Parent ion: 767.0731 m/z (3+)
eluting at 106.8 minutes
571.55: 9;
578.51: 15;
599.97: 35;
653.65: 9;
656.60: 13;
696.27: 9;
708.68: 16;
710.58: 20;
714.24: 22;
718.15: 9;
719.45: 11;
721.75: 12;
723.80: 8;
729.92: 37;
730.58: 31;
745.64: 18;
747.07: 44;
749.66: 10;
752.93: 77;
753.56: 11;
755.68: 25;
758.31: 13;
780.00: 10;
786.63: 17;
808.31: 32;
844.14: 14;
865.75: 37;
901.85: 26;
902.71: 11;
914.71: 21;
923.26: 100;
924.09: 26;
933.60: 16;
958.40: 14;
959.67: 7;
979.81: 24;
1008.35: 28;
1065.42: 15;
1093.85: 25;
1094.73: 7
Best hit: IGNGLDDGVFLGPVIREDNKK(+43.01)
Match confidence: 35%
Also possible: IGNGLDDGVFLGPVIREDNK(+43.01)K (30%); anything else (35%)
Localization is not certain.
Measured neutral mass: 2298.197 Da
Peaks accounted for (first sequence): {"923.26": "y(16)(2+)", "865.75": "y(15)(2+)", "729.92": "y(12)(2+)", "599.97": "y(10)(2+)", "808.31": "y(14)(2+)", "1008.35": "y(18)(2+)", "1093.85": "y(20)(2+)", "979.81": "y(17)(2+)", "710.58": "y(19)(3+)", "1065.42": "y(19)(2+)", "656.60": "y(11)(2+)", "653.65": "y(17)(3+)"}

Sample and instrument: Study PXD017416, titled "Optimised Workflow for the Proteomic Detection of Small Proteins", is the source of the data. Biological source: Bacillus subtilis subsp. subtilis str. 168. Experimental condition: strain: 168 trp+; material: cells; extract: Lys-C digest; method: LTQ Orbitrap Elite, CID. Spectra were acquired by CID fragmentation. MS2 resolution: low (0.5 m/z tolerance).